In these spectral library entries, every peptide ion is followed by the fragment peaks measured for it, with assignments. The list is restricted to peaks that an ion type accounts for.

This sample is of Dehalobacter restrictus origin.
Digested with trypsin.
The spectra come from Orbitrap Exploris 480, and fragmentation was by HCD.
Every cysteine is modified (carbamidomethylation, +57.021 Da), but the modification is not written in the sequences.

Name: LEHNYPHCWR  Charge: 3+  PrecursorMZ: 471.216
110.071	100	immonium H
112.087	4	immonium R-NH3
136.076	11	immonium Y
158.092	3	y1-NH3
175.119	26	y1
215.139	23	a2
243.134	5	b2
329.647	11	y4 2+
361.198	11	y2
363.141	9	EHN-H2O internal
378.174	17	y5 2+
380.194	4	b3
381.152	9	EHN internal
390.507	29	y8 3+
415.172	10	HNY internal
459.705	4	y6 2+
494.235	4	b4
516.728	5	y7 2+
521.229	43	y3
544.215	3	EHNY internal
576.743	4	y8-NH3 2+
585.255	14	y8 2+
640.771	3	y9-H2O 2+
641.265	5	y4-NH3
657.299	6	b5
658.287	22	y4
738.313	4	y5-NH3
755.340	65	y5
918.403	20	y6
1015.415	3	y7-NH3
1032.446	26	y7
Match confidence: high

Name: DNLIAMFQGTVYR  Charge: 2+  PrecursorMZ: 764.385
120.081	8	immonium F
136.076	2	immonium Y
157.134	2	IA-CO internal
173.128	15	TV-CO internal
175.119	12	y1
185.129	2	IA internal
199.181	5	LI-CO internal
200.139	3	NL-CO internal
201.124	5	TV internal
202.082	6	a2
212.067	6	b2-H2O
213.051	6	b2-NH3
227.176	3	LI internal
228.134	3	NL internal
230.077	100	b2
298.212	2	LIA internal
315.167	11	a3
321.156	2	y2-NH3
325.150	3	b3-H2O
338.183	5	y2
343.161	50	b3
428.249	2	a4
437.250	3	y3
439.218	2	b4-NH3
456.246	7	b4
510.254	4	b5-NH3
527.283	4	b5
538.300	2	y4
595.320	17	y5
706.353	2	y6-NH3
723.378	15	y6
853.427	2	y7-NH3
870.446	31	y7
1001.486	35	y8
1054.518	2	y9-H2O
1055.506	3	y9-NH3
1072.524	91	y9
1185.608	27	y10
1298.695	2	y11
Match confidence: high

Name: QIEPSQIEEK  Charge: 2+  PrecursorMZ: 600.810
129.102	34	y1-H2O
130.086	13	y1-NH3
147.113	26	y1
157.097	5	PS-CO internal
185.092	5	PS internal
199.108	3	EP-CO internal
209.092	5	EP-H2O internal
214.155	65	a2
215.139	3	IE-CO internal
216.098	10	SQ internal
224.139	19	b2-H2O
225.124	16	b2-NH3
227.103	3	EP internal
242.150	21	b2
243.135	4	IE internal
258.144	15	y2-H2O
259.093	3	EE internal
276.156	19	y2
295.140	9	PSQ-H2O internal
313.151	23	PSQ internal
353.182	23	b3-H2O
354.165	3	b3-NH3
371.192	9	b3
387.187	18	y3-H2O
405.198	15	y3
415.716	35	y7 2+
426.234	10	PSQI internal
442.195	4	EPSQ internal
518.282	23	y4
527.282	4	a5
537.266	13	b5-H2O
555.277	17	b5
591.803	32	precursor-H2O 2+
628.331	3	y5-H2O
629.314	6	y5-NH3
646.340	8	y5
665.324	15	b6-H2O
666.314	7	b6-NH3
684.319	12	PSQIEE internal
715.361	3	y6-H2O
733.372	31	y6
778.412	7	b7-H2O
812.416	8	y7-H2O
830.425	100	y7
907.452	11	b8-H2O
941.457	26	y8-H2O
959.468	30	y8
1036.490	6	b9-H2O
1072.556	4	y9
Match confidence: high

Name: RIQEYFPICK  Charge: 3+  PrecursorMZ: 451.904
112.087	2	immonium R-NH3
120.081	100	immonium F
129.102	11	y1-H2O
130.086	4	y1-NH3
133.043	5	immonium C(cam)
136.076	69	immonium Y
147.113	9	y1
183.149	9	PI-CO internal
199.629	3	b3 2+
211.144	8	PI internal
217.134	2	FP-CO internal
242.198	2	a2
245.129	2	FP internal
259.144	18	y4 2+
264.152	2	b4 2+
270.193	8	b2
274.123	3	IC internal
289.133	6	y2-H2O
290.117	4	y2-NH3
307.144	50	y2
332.677	1	y5 2+
370.256	2	a3
371.173	9	PIC internal
381.223	2	b3-NH3
398.251	16	b3
420.227	10	y3
499.300	19	a4
510.268	4	b4-NH3
517.280	54	y4
527.294	86	b4
662.362	23	a5
664.351	10	y5
672.349	2	b5-H2O
690.356	48	b5
809.430	7	a6
837.426	5	b6
Match confidence: high

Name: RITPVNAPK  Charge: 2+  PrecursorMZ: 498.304
112.087	8	immonium R-NH3
129.102	50	y1-H2O
130.086	13	y1-NH3
147.113	36	y1
226.155	22	y2-H2O
234.650	10	b4 2+
244.166	100	y2
284.184	4	b5 2+
311.171	5	PVN internal
315.202	10	y3
341.206	6	b6 2+
371.240	11	b3
376.728	5	b7 2+
382.208	5	PVNA internal
429.246	5	y4
489.789	16	precursor-NH3 2+
539.367	9	a5
567.362	26	b5
625.365	4	y6
653.410	6	a6
664.377	6	b6-NH3
681.404	59	b6
724.446	98	a7
735.417	6	b7-NH3
752.441	63	b7
Match confidence: high